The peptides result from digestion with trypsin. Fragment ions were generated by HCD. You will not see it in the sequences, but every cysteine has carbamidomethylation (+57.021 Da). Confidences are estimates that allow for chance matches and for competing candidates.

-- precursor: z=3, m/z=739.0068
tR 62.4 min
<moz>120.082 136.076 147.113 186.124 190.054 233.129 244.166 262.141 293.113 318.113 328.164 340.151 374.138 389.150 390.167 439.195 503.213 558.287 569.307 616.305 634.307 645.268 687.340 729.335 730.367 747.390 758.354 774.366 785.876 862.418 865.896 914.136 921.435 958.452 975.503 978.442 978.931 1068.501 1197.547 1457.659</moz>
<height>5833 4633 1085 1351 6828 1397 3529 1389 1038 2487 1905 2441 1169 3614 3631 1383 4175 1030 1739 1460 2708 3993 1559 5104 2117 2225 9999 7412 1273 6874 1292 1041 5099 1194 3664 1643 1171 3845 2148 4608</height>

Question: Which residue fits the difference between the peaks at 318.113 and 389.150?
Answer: Difference 71.037, in line with alanine (A) (residue mass 71.037).

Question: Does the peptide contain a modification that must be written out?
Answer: Yes; acetylation on the N-terminus and oxidation on M1.

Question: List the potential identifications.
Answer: (ac)-M(ox)QAQQLPYEFFSEENAPK
Estimated confidence: very strong

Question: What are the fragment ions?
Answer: y_1 147.113, y_2 244.166, y_5 558.287, y_6 687.340, y_7 774.366, y_8 921.435, y_9 1068.501, y_10 1197.547, y_12 1457.659, y_12^2 729.335, y_13^2 785.876, b_1 190.054, b_2 318.113, b_3 389.150, b_5 645.268, b_6 758.354, int YE 293.113, int QAQ 328.164, int PYE 390.167, Imm-F 120.082, Imm-Y 136.076

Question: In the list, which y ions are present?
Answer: y1, y2, y5, y6, y7, y8, y9, y10, y12 and y13.